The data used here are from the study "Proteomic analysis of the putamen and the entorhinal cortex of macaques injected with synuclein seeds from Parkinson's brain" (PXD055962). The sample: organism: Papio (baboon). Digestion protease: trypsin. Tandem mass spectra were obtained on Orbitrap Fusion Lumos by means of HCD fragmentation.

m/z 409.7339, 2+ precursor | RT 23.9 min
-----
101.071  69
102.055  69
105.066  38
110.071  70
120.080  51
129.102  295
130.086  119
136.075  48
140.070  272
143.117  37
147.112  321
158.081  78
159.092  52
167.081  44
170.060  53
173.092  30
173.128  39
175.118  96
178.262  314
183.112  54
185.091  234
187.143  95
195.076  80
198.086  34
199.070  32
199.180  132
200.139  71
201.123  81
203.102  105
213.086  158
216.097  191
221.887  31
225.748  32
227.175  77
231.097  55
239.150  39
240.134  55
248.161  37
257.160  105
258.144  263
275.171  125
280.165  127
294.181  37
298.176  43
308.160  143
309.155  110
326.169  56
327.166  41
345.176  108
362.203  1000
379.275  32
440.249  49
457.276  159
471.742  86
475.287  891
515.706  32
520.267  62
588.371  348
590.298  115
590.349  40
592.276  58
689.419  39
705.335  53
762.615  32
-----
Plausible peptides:
- ETILSQK 0.98
Mods: none; Bonds covered: 6 of 6; Measured neutral mass: 817.453 Da; Order taken from the database: none
Peaks accounted for: 362.203 y3, 475.287 y4, 588.371 y5, 147.112 y1, 129.102 y1-18, 258.144 y2-17, 216.097 int. SQ, 457.276 y4-18, 213.086 b2-18, 199.180 int. IL-28, 275.171 y2, 130.086 y1-17, 345.176 y3-17, 257.160 y2-18, 203.102 a2, 201.123 int. LS, 227.175 int. IL, 102.055 a1, 101.071 imm. Q, 326.169 b3-18, 231.097 b2, 183.112 int. LS-18, 173.128 int. LS-28, 689.419 y6, 198.086 int. SQ-18